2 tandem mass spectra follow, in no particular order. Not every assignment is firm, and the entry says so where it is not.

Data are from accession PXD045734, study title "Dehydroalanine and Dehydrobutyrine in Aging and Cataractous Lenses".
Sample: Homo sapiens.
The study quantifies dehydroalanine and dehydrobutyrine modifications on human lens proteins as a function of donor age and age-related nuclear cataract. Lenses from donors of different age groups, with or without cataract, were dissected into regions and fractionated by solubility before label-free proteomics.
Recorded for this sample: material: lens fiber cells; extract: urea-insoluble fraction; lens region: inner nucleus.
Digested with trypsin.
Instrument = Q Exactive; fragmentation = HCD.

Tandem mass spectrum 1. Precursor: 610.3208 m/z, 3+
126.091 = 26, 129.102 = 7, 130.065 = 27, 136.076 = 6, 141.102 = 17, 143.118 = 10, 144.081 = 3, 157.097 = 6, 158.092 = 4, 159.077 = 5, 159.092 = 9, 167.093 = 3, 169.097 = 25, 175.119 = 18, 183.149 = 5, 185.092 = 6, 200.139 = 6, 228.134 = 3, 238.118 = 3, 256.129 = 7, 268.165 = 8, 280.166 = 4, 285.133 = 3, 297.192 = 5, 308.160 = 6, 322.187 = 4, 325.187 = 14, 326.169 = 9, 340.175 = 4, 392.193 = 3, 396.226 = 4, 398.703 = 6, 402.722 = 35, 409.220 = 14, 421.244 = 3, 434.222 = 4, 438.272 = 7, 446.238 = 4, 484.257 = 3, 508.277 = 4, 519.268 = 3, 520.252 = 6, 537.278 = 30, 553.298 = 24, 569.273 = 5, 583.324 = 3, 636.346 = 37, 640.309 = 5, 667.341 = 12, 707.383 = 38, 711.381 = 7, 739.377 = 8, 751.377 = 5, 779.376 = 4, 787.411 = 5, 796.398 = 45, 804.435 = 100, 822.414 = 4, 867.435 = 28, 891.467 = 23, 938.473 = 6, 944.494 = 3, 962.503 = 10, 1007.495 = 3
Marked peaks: 136.08 (imm(Y)); 158.09 (y1-NH3); 175.12 (y1); 200.14 (a2); 228.13 (b2); 402.72 (y7(2+)); 434.22 (b7(2+)); 446.24 (y8(2+)); 537.28 (y10-H2O(2+)); 779.38 (b14(2+)); 787.41 (y7-NH3); 804.44 (y7); 867.44 (b7); 891.47 (y8); 938.47 (b8); 944.49 (y9-H2O); 962.50 (y9); 1007.50 (b9-H2O)
Possible peptides:
1) INVHHHEASGGRYVPR | 90%
Elemental formula: C79H121N29O22 | Share of listed intensity explained: 39% | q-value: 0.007

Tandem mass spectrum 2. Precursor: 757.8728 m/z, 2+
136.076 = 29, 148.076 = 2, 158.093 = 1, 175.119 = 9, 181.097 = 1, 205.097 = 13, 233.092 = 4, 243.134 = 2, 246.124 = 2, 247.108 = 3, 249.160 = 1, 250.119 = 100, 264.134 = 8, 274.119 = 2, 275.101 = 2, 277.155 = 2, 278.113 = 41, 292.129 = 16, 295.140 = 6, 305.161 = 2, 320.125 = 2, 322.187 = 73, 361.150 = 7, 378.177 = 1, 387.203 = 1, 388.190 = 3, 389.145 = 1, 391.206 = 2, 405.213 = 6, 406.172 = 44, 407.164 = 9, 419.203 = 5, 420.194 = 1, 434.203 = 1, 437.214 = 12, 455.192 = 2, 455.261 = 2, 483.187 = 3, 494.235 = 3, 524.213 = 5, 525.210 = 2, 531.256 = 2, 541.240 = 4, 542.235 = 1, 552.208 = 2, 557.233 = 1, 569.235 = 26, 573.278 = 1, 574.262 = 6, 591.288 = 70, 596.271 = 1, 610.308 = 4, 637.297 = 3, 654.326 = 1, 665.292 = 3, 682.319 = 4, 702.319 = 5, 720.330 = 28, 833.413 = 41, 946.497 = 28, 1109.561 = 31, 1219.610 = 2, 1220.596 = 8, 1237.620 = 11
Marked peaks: none made
Possible peptides: no reliable match